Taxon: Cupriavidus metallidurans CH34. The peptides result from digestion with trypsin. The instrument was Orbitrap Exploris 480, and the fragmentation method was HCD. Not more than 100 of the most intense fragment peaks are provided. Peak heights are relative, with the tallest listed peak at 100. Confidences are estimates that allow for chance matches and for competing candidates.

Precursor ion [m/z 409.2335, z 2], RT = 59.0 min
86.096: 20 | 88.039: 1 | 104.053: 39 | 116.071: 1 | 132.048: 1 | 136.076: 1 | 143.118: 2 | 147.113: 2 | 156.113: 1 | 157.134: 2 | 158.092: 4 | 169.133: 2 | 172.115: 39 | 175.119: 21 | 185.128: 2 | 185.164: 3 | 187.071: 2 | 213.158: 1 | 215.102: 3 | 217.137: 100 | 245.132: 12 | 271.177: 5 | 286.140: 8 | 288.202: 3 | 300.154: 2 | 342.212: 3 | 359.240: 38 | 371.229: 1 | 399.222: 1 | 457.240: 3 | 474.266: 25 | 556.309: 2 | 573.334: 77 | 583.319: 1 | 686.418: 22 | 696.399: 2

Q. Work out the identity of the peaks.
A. y1 = 175.12, y2 = 288.20, y3 = 359.24, y4 = 474.27, y5 = 573.33, y6 = 686.42, b2 = 245.13, y1-NH3 = 158.09, y2-NH3 = 271.18, y3-NH3 = 342.21, y4-NH3 = 457.24, y5-NH3 = 556.31, a2 = 217.14, internal-AL-CO = 157.13, internal-AL = 185.13, internal-IV-CO = 185.16, internal-DA = 187.07, internal-IV = 213.16, internal-VD = 215.10, internal-VDA = 286.14, internal-DAL = 300.15, internal-IVDA = 399.22, imm(L/I) = 86.10, imm(D) = 88.04, imm(M) = 104.05

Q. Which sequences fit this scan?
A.
1) MIVDALR (0.99)

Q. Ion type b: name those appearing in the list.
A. b2.

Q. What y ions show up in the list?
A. y1, y2, y3, y4, y5 and y6.

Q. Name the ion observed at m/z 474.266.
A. At m/z 474.266 the ion is y4, which denotes the last 4 residues (DALR), charge 1+.

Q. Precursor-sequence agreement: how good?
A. Expected m/z 409.2337; deviation -0.4 ppm.